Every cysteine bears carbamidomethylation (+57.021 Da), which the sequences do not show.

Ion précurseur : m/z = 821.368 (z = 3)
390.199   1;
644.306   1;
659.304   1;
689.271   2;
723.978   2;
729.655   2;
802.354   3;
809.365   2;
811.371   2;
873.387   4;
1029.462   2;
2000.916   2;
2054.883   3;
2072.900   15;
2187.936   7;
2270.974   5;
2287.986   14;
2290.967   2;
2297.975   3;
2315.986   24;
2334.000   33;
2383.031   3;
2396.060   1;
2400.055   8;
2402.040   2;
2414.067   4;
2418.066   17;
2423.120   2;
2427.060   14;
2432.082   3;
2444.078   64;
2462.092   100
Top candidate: RECENLAVGLSSLQFNTDNEK plus a calcium ion in place of two protons (+37.947 Da), site not determined 0.40
Measured neutral mass: 2461.082 Da
Annotation:
- 390.199: y3
- 689.271: b5
- 802.354: b6
- 873.387: b7
- 2054.883: b18-H2O
- 2072.900: b18
- 2287.986: y20-H2O
- 2297.975: b20-H2O
- 2315.986: b20
- 2462.092: precursor

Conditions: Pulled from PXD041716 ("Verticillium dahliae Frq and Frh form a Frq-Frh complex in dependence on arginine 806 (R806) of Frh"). Sample source (organism): Verticillium dahliae JR2. Conditions of this sample: strain: JR2; material: mycelium; medium: simulated xylem medium; time: 2 days; extract: GFP pull-down eluate. The protein sample was treated with trypsin for digestion. The mass spectrometer used for acquisition was Q Exactive HF. The software merged each recognised isotope cluster into one peak at charge 1.